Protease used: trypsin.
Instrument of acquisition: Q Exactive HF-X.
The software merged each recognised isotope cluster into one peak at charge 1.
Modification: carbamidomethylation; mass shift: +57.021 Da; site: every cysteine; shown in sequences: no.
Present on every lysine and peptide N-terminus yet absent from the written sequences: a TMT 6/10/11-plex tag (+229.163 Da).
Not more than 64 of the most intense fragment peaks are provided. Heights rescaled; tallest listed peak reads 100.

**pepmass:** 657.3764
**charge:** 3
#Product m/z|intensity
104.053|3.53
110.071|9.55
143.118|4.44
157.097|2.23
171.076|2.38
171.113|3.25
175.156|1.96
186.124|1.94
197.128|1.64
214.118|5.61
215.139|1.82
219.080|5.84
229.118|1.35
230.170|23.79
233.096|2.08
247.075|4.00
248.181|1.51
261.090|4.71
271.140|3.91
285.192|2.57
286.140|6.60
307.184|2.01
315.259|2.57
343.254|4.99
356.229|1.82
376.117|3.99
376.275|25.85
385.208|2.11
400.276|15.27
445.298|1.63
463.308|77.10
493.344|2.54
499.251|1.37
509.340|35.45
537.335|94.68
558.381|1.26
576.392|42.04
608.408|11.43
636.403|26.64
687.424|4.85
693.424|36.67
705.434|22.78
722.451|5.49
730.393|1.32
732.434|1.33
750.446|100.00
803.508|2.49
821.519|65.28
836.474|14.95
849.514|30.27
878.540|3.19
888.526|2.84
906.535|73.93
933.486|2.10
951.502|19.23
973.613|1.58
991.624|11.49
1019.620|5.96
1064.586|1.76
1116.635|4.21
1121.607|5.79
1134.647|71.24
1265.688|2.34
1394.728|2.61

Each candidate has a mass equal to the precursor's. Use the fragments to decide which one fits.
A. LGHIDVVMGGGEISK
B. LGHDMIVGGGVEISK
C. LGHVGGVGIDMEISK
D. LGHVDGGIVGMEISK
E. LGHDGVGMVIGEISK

C, sequence LGHVGGVGIDMEISK. Matched b and y ions by option: 9 for A, 9 for B, 20 for C, 12 for D and 9 for E.

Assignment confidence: secure
Explained peaks: {"b6": 750.45, "b3": 537.34, "y2": 463.31, "b8": 906.54, "b10": 1134.65, "a7": 821.52, "y3": 576.39, "b5": 693.42, "a3": 509.34, "b7": 849.51, "b4": 636.40, "y1": 376.28, "cleaved tag": 230.17, "y4": 705.43, "y6": 951.50, "b2": 400.28, "y5": 836.47, "a9": 991.62, "a4": 608.41, "imm(H)": 110.07, "internal GID": 286.14, "b9": 1019.62, "internal DM-CO": 219.08, "y8": 1121.61, "internal VGG": 214.12, "a6": 722.45, "b1": 343.25, "y4-H2O": 687.42, "internal ME": 261.09, "internal GI-CO": 143.12, "b10-H2O": 1116.64, "internal DM": 247.08, "internal DME": 376.12, "internal GGVG": 271.14, "imm(M)": 104.05, "internal GI": 171.11, "a8": 878.54, "b8-H2O": 888.53, "b12": 1394.73, "a1": 315.26, "b11": 1265.69, "internal VG": 157.10, "internal VGID": 385.21, "y6-H2O": 933.49, "internal ME-CO": 233.10, "y7": 1064.59, "y2-H2O": 445.30, "internal ID": 229.12, "b6-H2O": 732.43, "y3-H2O": 558.38}